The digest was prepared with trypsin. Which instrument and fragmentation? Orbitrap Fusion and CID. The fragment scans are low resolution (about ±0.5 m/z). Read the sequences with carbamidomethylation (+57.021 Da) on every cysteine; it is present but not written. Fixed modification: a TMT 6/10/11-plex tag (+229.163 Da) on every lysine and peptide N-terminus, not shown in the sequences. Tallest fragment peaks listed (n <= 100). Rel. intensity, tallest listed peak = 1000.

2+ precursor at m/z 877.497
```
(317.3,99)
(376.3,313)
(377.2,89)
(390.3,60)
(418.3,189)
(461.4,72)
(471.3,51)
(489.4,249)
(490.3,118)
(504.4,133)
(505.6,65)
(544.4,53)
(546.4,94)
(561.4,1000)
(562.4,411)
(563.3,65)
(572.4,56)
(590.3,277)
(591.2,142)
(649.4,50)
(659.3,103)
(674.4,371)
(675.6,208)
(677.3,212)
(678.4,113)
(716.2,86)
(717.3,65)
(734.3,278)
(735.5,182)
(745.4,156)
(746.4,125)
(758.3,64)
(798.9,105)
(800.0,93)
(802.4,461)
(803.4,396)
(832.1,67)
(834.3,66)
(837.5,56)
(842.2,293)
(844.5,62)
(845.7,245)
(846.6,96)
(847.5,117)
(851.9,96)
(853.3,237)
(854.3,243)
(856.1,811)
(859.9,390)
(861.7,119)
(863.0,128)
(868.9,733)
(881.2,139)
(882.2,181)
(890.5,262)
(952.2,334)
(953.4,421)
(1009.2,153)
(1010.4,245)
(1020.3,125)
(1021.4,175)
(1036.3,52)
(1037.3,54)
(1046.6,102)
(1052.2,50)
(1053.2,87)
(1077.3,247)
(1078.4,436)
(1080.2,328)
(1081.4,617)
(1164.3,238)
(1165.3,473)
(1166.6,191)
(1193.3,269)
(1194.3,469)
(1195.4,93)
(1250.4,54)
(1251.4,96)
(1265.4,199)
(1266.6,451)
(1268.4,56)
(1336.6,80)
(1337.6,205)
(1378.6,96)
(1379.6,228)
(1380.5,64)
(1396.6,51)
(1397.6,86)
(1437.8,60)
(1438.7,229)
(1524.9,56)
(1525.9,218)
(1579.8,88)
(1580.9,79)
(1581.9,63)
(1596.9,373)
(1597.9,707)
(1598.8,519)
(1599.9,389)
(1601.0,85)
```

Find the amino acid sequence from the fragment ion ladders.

Precursor neutral mass is 1752.979 Da (m/z 877.497, charge state 2+).

Beginning at water plus a proton (19.018), read the y ions from the C-terminus:
y1 376.3: +357.3 = K(+229.16)
y2 504.4: +128.1 = Q
y3 561.4: +57.0 = G
y4 674.4: +113.0 = L/I
y5 745.4: +71.0 = A
y6 802.4: +57.0 = G
y ion 1077.3: +274.9 = possibly C(+57.02) + D, or F + Q, or M(+15.99) + Q (order not shown)
y ion 1164.3: +87.0 = S
y ion 1265.4: +101.1 = T
y ion 1336.6: +71.2 = A
y ion 1437.8: +101.2 = T
What is left from the last y ion to MH+: 316.2 = S with the terminal +229.16

The b series is read from the N-terminus and starts from a proton (1.007):
b1 317.3: +316.3 = S with the terminal +229.16
b2 418.3: +101.0 = T
b3 489.4: +71.1 = A
b4 590.3: +100.9 = T
b5 677.3: +87.0 = S
b6 734.3: +57.0 = G
b7 881.2: +146.9 = F
b ion 1250.4: +369.2 = residues not identified by this step
b ion 1378.6: +128.2 = Q
Delta (MH+ - H2O - last b): 357.4 = K(+229.16)

Joining the ladders at b 881.2 and y 802.4: 71.4 = A

The matched peptide is STATSGFAGAIGQK, calculated mass 1752.978 Da. The masses do not tell L from I, so that choice is not read from the ladders.

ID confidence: 0.99
Assigned peaks:
561.4	y3
802.4	y6
562.4	y3 isotope
674.4	y4
376.3	y1
734.3	b6
590.3	b4
489.4	b3
1077.3	y9
1164.3	y10
677.3	b5
675.6	y4 isotope
1265.4	y11
418.3	b2
745.4	y5
591.2	b4 isotope
881.2	b7
504.4	y2
678.4	b5 isotope
659.3	b5-18
317.3	b1
1378.6	b13
377.2	y1 isotope
716.2	b6-18
1336.6	y12
461.4	a3
1437.8	y13
390.3	a2
572.4	b4-18
1250.4	b12
544.4	y3-17
471.3	b3-18
649.4	a5